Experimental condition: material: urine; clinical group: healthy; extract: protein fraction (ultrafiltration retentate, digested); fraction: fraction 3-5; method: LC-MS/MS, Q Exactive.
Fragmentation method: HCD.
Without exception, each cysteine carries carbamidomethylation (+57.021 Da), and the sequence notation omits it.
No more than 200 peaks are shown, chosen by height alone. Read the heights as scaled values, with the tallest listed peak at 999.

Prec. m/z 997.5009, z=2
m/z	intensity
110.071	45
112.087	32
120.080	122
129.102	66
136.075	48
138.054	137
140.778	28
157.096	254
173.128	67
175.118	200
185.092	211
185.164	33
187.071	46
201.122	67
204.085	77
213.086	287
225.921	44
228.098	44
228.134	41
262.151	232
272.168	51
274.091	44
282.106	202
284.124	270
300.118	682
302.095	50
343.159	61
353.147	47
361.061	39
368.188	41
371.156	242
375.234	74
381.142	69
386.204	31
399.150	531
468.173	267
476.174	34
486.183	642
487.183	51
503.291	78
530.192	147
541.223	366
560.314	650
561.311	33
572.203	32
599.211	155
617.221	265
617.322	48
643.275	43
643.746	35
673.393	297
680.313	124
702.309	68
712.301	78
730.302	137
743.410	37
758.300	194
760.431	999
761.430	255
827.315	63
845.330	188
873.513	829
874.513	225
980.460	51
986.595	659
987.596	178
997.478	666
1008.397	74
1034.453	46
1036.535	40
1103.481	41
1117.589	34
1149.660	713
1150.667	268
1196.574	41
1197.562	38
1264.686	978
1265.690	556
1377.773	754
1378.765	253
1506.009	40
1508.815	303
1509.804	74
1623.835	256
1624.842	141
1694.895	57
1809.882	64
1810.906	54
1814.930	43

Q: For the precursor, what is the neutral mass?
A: 1992.987 Da, where the mass equals 2 times (m/z − 1.00728).

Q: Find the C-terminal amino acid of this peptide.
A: R = arginine.

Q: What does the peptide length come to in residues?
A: 18 amino acid residues.

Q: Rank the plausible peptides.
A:
- SPDADMLDYLLSLGQISR (high)

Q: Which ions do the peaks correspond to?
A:
| m/z | ion |
|---|---|
| 112.09 | Imm-R-NH3 |
| 136.08 | Imm-Y |
| 157.10 | a2 |
| 173.13 | LS-CO internal |
| 175.12 | y1 |
| 185.09 | b2 |
| 187.07 | DA internal |
| 201.12 | LS internal |
| 213.09 | PD internal |
| 262.15 | y2 |
| 282.11 | b3-H2O |
| 284.12 | PDA internal |
| 300.12 | b3 |
| 302.10 | DAD internal |
| 343.16 | a4 |
| 353.15 | b4-H2O |
| 371.16 | b4 |
| 375.23 | y3 |
| 386.20 | SLGQ internal |
| 399.15 | PDAD internal |
| 468.17 | b5-H2O |
| 486.18 | b5 |
| 487.18 | b5 M+1 |
| 503.29 | y4 |
| 530.19 | PDADM internal |
| 560.31 | y5 |
| 599.21 | b6-H2O |
| 617.22 | b6 |
| 643.28 | PDADML internal |
| 673.39 | y6 |
| 702.31 | a7 |
| 712.30 | b7-H2O |
| 730.30 | b7 |
| 743.41 | y7-NH3 |
| 760.43 | y7 |
| 761.43 | y7 M+1 |
| 827.32 | b8-H2O |
| 845.33 | b8 |
| 873.51 | y8 |
| 874.51 | y8 M+1 |
| 986.60 | y9 |
| 987.60 | y9 M+1 |
| 1008.40 | b9 |
| 1149.66 | y10 |
| 1150.67 | y10 M+1 |
| 1264.69 | y11 |
| 1265.69 | y11 M+1 |
| 1377.77 | y12 |
| 1378.77 | y12 M+1 |
| 1508.82 | y13 |
| 1623.84 | y14 |
| 1624.84 | y14 M+1 |
| 1809.88 | y16 |

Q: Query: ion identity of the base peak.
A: The peak at m/z 760.431 is assigned to y7, which represents the last 7 residues (SLGQISR), charge 1+.